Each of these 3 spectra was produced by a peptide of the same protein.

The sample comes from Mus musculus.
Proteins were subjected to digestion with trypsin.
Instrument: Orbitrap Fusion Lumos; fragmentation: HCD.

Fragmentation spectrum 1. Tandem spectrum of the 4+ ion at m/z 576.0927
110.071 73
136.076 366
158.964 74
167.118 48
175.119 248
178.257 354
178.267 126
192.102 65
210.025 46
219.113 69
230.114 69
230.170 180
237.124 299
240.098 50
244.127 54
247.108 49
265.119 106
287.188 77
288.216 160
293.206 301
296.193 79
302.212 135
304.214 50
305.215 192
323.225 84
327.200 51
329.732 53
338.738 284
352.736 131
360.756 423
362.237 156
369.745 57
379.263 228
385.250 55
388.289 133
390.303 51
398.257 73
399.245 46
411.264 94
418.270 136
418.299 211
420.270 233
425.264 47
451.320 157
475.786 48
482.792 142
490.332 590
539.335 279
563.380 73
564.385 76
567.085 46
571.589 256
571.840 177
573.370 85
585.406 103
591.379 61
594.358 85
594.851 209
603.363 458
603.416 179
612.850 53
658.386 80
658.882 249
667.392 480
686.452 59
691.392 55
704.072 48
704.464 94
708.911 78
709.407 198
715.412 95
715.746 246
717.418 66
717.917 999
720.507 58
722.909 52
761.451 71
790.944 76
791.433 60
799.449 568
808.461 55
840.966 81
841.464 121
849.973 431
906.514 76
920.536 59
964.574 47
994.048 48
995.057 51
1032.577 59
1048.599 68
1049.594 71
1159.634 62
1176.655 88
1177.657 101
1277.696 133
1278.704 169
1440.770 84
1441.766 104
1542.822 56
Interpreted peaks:
y1 175.119
y2^2 304.214
y3 720.507
y3^2 360.756
y4^2 418.270
y5 964.574
y5^2 482.792
y6^2 539.335
y7^2 603.363
y8^2 667.392
y9^2 717.917
y10^2 799.449
y11^2 849.973
y12^2 906.514
b2 490.332
b3 603.416
b3^2 302.212
b4 704.464
b4^2 352.736
b8^2 612.850
b11^2 791.433
y7-18^2 594.358
y7-17^2 594.851
y8-18^2 658.386
y8-17^2 658.882
y9-18^2 708.911
y9-17^2 709.407
y11-18^2 840.966
y11-17^2 841.464
b3-18 585.406
b3-18^2 293.206
b4-18 686.452
b5-18^2 425.264
b6-18^2 475.786
precursor-18^4 571.589
precursor-17^4 571.840
int TQ 230.114
int TY-28 237.124
int TY-18 247.108
int TY 265.119
imm. Y 136.076
tag ion 305.215
Rank 1: GK(tmtpro)LTYTQQLEDLK(tmtpro)R
Confidence: 99%
Close rivals: nothing close

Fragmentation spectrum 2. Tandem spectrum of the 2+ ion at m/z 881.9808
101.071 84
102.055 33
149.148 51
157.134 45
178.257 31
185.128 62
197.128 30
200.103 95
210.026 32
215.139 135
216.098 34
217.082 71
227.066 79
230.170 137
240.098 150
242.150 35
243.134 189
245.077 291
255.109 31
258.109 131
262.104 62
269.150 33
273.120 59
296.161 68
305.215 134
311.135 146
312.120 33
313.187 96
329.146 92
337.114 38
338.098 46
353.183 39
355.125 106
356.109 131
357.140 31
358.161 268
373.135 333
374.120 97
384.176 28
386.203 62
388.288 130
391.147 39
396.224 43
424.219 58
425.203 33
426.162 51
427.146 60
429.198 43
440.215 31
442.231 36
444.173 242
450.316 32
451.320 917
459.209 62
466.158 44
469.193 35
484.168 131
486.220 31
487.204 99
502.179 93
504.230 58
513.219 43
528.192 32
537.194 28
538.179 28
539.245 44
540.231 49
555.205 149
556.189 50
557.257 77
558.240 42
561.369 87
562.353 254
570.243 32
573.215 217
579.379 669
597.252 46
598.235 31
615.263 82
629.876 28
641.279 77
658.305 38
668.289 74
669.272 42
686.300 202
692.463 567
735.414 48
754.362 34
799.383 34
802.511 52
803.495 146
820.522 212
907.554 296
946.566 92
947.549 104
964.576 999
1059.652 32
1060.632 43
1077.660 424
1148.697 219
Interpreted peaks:
y1 451.320
y2 579.379
y3 692.463
y4 820.522
y5 907.554
y6 964.576
y7 1077.660
y8 1148.697
b2 243.134
b3 358.161
b4 487.204
b5 615.263
b6 686.300
b7 799.383
y2-18 561.369
y2-17 562.353
y4-18 802.511
y4-17 803.495
y6-18 946.566
y6-17 947.549
y7-18 1059.652
y7-17 1060.632
y9-18^2 629.876
b4-18 469.193
b5-18 597.252
b5-17 598.235
b6-18 668.289
b6-17 669.272
a2 215.139
a4 459.209
a6 658.305
int AL-28 157.134
int AL 185.128
int QA 200.103
int SQ 216.098
int ED-28 217.082
int ED-18 227.066
int EQ-18 240.098
int QL 242.150
int ED 245.077
int GSQ-18 255.109
int EQ 258.109
int GSQ 273.120
int EQA-18 311.135
int QAL 313.187
int EQA 329.146
int DEQ-18 355.125
int EDE-18 356.109
int DEQ 373.135
int EDE 374.120
int LGSQ 386.203
int EQAL 442.231
int DEQA 444.173
int EDEQ 502.179
imm. Q 101.071
imm. E 102.055
tag ion 305.215
Rank 1: IEDEQALGSQLQK(tmtpro)
Confidence: 99%
Close rivals: nothing close

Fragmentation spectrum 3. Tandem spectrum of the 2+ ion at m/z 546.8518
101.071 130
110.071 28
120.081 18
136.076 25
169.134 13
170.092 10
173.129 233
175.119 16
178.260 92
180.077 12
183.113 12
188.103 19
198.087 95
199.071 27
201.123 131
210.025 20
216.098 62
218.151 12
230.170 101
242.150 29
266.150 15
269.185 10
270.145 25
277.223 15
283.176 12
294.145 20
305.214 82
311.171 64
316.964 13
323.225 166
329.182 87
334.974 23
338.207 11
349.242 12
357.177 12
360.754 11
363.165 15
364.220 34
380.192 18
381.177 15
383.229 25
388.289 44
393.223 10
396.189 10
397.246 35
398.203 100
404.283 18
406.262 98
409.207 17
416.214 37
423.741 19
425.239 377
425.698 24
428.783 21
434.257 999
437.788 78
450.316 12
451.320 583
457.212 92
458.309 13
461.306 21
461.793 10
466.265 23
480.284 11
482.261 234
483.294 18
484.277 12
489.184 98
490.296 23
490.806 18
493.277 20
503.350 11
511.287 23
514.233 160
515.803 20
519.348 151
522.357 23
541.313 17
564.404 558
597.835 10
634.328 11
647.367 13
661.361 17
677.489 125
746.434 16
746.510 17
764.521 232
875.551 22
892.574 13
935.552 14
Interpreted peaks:
y1 451.320
y2 564.404
y3 677.489
y4 764.521
y5 892.574
b2 201.123
b3 329.182
b4 416.214
y4-18 746.510
y5-17 875.551
y5-18^2 437.788
b2-18 183.113
b3-18 311.171
b4-18 398.203
b5-18 511.287
a2 173.129
imm. Q 101.071
tag ion 305.214
Rank 1: SLQSLLK(tmtpro)
Confidence: 98%
Close rivals: nothing close

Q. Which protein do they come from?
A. Myosin-7 (Myh7, Q91Z83).